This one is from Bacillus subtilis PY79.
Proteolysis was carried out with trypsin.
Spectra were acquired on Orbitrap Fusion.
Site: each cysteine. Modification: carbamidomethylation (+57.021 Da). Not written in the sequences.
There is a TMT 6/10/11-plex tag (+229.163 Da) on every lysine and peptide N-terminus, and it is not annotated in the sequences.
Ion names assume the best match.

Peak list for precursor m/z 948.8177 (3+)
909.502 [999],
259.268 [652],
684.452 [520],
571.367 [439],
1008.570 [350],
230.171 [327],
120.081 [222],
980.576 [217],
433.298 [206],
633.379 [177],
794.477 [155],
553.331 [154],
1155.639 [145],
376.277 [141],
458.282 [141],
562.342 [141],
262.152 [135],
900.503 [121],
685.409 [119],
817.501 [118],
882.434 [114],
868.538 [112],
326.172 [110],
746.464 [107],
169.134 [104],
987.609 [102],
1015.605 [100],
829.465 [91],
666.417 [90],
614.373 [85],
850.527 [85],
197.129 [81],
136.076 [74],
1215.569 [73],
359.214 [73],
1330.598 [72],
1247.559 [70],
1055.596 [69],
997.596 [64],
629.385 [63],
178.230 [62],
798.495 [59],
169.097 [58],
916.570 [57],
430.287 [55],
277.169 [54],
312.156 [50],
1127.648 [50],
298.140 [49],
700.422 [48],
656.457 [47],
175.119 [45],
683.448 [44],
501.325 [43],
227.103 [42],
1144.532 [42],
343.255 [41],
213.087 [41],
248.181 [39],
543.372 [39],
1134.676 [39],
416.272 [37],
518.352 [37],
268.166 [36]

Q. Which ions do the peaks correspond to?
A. 175.119 -> y1 +R, 262.152 -> y2 +S, 882.434 -> y7, 1144.532 -> y9 +FD, 1215.569 -> y10 +A, 1330.598 -> y11 +D, 416.272 -> b2 +VS, 553.331 -> b3 +H, 277.169 -> b3(2+), 666.417 -> b4 +L, 794.477 -> b5 +Q, 909.502 -> b6 +D, 1008.570 -> b7 +V, 1155.639 -> b8 +F, 268.166 -> b3-H2O(2+), 980.576 -> a7, 1127.648 -> a8, 120.081 -> immonium F, 136.076 -> immonium Y, 230.171 -> cleaved tag

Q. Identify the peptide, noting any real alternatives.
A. VSHLQDVFVFIDAFDYQLTDSR [99%]

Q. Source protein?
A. Stage VI sporulation protein D (spoVID, P37963), residues 102 to 123.